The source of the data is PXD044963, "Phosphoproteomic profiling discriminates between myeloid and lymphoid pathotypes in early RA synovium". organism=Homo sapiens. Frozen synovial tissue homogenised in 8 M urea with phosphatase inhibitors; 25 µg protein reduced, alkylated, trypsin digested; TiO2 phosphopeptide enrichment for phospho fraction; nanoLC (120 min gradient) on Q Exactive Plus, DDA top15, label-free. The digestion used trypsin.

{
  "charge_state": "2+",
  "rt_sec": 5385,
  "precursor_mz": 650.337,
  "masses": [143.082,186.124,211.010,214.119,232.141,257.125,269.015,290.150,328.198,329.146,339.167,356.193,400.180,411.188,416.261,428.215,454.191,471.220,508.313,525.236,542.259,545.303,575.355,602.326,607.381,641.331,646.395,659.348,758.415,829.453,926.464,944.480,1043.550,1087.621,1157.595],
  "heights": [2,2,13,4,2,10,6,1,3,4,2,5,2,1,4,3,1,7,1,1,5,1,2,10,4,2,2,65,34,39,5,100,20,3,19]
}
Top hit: [Carbamyl]-VNVDAVGGEALGR - 0.85
Bond coverage: 10 of 12
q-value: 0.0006
Neutral mass: 1298.659 Da
Matched peaks:
944.480  y10
659.348  y7
829.453  y9
758.415  y8
1043.550  y11
1157.595  y12
602.326  y6
257.125  b2
471.220  b4
926.464  y10-H2O
356.193  b3
542.259  b5
416.261  y4
329.146  internal NVD
214.119  internal NV
328.198  a3
641.331  b6
186.124  internal NV-CO
143.082  b1
400.180  internal NVDA
339.167  b3-NH3
232.141  y2
454.191  b4-NH3
545.303  y5
525.236  b5-NH3